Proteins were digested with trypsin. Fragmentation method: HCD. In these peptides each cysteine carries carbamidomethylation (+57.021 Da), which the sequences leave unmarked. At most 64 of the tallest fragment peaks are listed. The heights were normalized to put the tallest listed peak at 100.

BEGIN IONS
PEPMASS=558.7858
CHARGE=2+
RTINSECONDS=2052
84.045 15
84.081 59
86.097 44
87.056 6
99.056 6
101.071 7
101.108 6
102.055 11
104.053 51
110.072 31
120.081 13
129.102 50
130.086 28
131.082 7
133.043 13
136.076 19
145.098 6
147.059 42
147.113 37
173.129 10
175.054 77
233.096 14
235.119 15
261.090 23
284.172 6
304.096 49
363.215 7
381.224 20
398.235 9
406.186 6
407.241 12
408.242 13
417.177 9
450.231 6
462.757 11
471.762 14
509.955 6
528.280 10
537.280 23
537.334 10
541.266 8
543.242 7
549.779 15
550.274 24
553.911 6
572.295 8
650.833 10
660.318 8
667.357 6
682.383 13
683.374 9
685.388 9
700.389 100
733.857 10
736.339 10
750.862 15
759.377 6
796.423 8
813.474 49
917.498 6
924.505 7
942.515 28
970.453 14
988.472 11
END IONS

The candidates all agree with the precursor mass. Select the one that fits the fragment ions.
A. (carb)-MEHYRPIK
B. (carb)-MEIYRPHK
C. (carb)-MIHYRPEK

Final answer: B, (carb)-MEIYRPHK. b and y ions that find a matching peak: 8 for A, 13 for B and 5 for C.

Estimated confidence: confident
Assignments: immonium E-H2O = 84.045, immonium K-NH3 = 84.081, immonium L/I = 86.097, immonium K = 101.108, immonium E = 102.055, immonium M = 104.053, immonium H = 110.072, y1-H2O = 129.102, y1-NH3 = 130.086, immonium Y = 136.076, a1 = 147.059, y1 = 147.113, b1 = 175.054, int(PH) = 235.119, y2 = 284.172, b2 = 304.096, y3-H2O = 363.215, y3 = 381.224, y6^2 = 407.241, b3 = 417.177, y7-H2O^2 = 462.757, y7^2 = 471.762, parent-H2O^2 = 549.779, parent-NH3^2 = 550.274, y5 = 700.389, b5 = 736.339, y6 = 813.474, y7-H2O = 924.505, y7 = 942.515, b7 = 970.453